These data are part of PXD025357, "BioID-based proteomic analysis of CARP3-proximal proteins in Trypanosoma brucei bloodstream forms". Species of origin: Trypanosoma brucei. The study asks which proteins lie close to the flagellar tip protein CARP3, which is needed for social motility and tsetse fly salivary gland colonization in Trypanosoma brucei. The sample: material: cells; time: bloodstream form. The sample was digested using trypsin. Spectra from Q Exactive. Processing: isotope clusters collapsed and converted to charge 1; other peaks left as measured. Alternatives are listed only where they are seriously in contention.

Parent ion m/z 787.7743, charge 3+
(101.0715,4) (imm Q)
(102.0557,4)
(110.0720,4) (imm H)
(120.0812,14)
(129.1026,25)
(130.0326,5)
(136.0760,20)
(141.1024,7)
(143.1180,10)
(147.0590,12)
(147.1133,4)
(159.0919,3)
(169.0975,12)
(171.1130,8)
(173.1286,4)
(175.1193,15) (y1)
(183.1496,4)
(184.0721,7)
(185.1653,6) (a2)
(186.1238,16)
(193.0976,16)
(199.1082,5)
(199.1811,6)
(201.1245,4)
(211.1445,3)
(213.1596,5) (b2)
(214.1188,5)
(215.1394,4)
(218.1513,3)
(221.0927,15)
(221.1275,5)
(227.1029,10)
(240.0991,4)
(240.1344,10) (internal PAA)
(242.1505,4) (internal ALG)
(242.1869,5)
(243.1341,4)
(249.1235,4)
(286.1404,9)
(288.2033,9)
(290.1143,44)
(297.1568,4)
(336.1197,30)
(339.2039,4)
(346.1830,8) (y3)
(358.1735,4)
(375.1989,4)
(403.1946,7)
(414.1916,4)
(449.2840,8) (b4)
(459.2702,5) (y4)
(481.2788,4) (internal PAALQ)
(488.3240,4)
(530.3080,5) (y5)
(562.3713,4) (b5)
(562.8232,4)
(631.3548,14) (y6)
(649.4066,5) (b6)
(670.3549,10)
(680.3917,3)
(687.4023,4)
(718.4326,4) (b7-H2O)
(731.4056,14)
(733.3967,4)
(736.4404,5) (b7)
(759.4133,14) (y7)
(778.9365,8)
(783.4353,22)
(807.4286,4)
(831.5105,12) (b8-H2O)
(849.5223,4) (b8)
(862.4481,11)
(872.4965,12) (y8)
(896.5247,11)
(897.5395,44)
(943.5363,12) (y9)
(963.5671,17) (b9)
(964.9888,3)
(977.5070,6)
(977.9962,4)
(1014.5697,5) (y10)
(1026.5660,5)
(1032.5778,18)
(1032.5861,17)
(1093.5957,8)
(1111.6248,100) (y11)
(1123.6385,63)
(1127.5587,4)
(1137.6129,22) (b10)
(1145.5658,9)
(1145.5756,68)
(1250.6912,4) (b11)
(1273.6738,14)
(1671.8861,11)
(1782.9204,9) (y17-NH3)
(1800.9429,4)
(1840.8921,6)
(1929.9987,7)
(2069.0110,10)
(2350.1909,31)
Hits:
1) VIVHLSSINC(pam)LPAALQTALGNR (prob. 90%)
Modified residues: propionamide on C10
Theoretical neutral mass: 2360.2998 Da
Error: +0.5 ppm
Explained intensity: 29%
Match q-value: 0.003
Neutral mass: 2360.301 Da
Order not shown by the fragments: V1-I2, V3-H4, G20-N21